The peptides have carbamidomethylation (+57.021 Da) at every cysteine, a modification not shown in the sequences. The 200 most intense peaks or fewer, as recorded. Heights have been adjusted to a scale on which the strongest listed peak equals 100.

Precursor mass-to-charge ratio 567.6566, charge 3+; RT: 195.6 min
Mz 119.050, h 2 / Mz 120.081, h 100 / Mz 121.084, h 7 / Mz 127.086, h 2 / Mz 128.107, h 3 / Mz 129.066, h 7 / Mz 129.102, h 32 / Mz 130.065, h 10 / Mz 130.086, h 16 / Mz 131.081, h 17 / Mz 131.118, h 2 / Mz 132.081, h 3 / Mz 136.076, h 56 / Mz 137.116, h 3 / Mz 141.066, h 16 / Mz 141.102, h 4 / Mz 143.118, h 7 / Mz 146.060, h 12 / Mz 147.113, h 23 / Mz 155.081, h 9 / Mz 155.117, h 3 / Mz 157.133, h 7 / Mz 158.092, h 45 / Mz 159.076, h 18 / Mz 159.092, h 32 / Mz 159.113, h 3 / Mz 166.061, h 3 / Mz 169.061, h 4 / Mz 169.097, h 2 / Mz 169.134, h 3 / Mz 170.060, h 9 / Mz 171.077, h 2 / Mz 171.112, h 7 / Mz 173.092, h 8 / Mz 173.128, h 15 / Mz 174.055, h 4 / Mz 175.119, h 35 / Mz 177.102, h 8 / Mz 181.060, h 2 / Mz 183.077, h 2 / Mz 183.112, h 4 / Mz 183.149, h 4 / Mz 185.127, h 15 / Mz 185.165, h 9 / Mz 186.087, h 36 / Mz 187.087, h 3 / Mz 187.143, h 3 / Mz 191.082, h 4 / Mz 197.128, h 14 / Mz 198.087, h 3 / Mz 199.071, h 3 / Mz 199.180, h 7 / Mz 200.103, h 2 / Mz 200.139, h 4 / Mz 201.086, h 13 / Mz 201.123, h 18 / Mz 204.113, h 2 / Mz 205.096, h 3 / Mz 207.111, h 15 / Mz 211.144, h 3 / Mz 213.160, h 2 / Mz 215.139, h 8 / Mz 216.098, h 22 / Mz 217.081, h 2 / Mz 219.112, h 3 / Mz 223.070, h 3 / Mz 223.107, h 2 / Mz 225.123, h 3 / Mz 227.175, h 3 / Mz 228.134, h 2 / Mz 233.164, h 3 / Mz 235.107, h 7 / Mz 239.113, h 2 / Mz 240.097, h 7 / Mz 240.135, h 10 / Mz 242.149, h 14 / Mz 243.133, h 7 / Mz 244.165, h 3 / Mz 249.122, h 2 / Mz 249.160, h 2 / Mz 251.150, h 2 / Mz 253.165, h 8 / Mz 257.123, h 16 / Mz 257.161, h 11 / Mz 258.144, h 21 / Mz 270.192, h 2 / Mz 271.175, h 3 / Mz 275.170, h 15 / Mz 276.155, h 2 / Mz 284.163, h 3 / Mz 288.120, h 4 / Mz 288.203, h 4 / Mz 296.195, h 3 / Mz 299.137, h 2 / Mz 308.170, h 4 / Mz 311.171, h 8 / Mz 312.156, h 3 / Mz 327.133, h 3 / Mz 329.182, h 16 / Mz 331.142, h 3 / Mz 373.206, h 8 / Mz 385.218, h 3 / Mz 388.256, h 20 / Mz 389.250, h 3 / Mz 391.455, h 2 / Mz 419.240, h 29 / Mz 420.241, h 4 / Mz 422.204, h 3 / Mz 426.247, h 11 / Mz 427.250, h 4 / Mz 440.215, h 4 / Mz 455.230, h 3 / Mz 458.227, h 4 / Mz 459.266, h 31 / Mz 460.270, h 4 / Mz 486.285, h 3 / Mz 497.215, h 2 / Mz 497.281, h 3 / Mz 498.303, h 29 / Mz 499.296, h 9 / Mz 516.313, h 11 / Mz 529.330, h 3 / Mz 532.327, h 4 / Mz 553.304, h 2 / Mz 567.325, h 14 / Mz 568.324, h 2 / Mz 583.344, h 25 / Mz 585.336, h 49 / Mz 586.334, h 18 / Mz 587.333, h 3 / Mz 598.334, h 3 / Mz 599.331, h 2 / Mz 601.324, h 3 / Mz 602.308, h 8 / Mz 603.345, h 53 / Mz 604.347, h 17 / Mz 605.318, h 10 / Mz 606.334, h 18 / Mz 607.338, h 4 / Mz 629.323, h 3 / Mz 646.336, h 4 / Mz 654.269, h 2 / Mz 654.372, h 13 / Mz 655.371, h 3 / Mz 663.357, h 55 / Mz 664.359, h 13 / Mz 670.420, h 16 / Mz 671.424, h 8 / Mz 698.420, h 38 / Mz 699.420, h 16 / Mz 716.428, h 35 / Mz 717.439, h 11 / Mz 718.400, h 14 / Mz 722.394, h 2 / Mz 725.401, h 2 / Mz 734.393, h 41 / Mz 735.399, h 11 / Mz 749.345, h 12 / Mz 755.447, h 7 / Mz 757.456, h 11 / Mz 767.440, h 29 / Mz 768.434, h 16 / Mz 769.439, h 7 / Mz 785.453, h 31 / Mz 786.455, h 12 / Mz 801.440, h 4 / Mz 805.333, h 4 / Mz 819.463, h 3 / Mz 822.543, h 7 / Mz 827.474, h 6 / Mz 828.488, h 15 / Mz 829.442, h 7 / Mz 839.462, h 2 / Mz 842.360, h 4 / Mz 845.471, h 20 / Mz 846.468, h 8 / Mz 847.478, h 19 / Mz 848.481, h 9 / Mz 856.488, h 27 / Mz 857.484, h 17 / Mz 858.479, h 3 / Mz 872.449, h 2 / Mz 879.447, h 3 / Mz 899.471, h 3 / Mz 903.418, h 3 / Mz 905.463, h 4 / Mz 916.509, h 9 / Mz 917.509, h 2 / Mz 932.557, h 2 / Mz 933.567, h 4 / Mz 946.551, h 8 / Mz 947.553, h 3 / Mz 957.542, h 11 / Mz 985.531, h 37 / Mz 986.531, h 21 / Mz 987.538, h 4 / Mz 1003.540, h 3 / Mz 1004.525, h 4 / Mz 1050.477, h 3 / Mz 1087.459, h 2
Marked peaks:
  127.086 b2-NH3 2+
  129.102 y1-H2O
  130.086 y1-NH3
  147.113 y1
  253.165 b2-NH3
  257.161 y2-H2O
  258.144 y2-NH3
  270.192 b2
  275.170 y2
  284.163 b5-H2O 2+
  288.120 int(SAQ[Deamidated])
  311.171 int(LSQ-H2O)
  329.182 int(LSQ)
  385.218 int(RID)
  388.256 y3
  458.227 int(Q[Deamidated]LSQ)
  498.303 b4
  516.313 y4
  585.336 b5
  603.345 y5
  604.347 y5 M+1
  670.420 a6
  671.424 a6 M+1
  698.420 b6
  699.420 b6 M+1
  716.428 y6
  757.456 a7
  767.440 b7-H2O
  785.453 b7
  786.455 b7 M+1
  828.488 a8
  839.462 b8-NH3
  845.471 y7
  846.468 y7 M+1
  856.488 b8
  857.484 b8 M+1
  916.509 y8
  917.509 y8 M+1
  957.542 a9
  985.531 b9
  986.531 b9 M+1
  987.538 b9 M+2
  1003.540 y9
Best match: IRIDSLSAQ[Deamidated]LSQLQK (0.99)
Modified residues: deamidation on Q9
Chemical formula: C73H129N21O25
Mass error: +0.7 ppm
Bonds covered: 12 of 14
Protein's organism: Homo sapiens
Observed mass: 1699.948 Da

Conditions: The sample was taken from Homo sapiens. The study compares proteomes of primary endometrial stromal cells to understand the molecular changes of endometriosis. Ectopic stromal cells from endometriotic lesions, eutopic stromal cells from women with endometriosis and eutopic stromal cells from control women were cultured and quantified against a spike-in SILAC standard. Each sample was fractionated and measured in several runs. The proteins underwent trypsin digestion. Acquired with HCD fragmentation.